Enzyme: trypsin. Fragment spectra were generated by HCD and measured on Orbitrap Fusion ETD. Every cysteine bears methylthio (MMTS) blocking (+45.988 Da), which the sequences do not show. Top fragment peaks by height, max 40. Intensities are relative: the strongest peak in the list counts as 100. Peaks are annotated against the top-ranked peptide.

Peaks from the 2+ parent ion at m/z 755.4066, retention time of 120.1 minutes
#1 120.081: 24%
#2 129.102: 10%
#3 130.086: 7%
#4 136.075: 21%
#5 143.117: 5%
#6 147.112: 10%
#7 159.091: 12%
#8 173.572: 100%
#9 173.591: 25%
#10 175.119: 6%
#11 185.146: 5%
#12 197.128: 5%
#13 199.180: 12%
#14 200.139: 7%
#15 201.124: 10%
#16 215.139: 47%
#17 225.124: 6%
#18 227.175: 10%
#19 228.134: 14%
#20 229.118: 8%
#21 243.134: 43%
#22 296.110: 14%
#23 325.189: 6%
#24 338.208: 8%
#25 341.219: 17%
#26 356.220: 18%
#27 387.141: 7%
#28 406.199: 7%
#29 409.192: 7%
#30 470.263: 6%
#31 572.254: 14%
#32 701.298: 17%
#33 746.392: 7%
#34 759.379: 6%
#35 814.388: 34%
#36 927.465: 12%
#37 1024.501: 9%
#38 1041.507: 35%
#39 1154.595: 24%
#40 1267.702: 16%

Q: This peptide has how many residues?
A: Residue count: 12.

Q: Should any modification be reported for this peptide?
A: No reportable modification.

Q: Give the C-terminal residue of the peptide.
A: Lysine (K).

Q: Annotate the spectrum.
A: a2 at 215.14; b2 at 243.13; y8 at 1041.51; y6 at 814.39; y9 at 1154.60; imm Y at 136.08; b3 at 356.22; int. LLN at 341.22; y5 at 701.30; int. LN at 228.13; y4 at 572.25; y2 at 296.11; int. LL-CO at 199.18; y7 at 927.47; int. LL at 227.18; y1-H2O at 129.10; y1 at 147.11; b3-H2O at 338.21; y1-NH3 at 130.09; p-H2O²⁺ at 746.39; int. IEY at 406.20; y3 at 409.19; int. LN-CO at 200.14; int. NLIE at 470.26; b2-H2O at 225.12

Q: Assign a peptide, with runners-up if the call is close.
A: ELLLNLIEYLCK
Confidence in the match: 0.99

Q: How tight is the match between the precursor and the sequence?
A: A theoretical m/z of 755.4064 puts the error at +0.3 ppm.

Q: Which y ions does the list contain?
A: y1, y2, y3, y4, y5, y6, y7, y8 and y9.

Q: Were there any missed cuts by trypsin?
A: The peptide contains none.

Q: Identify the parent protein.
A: Carboxypeptidase D (Cpd, O89001), residues 571 to 582.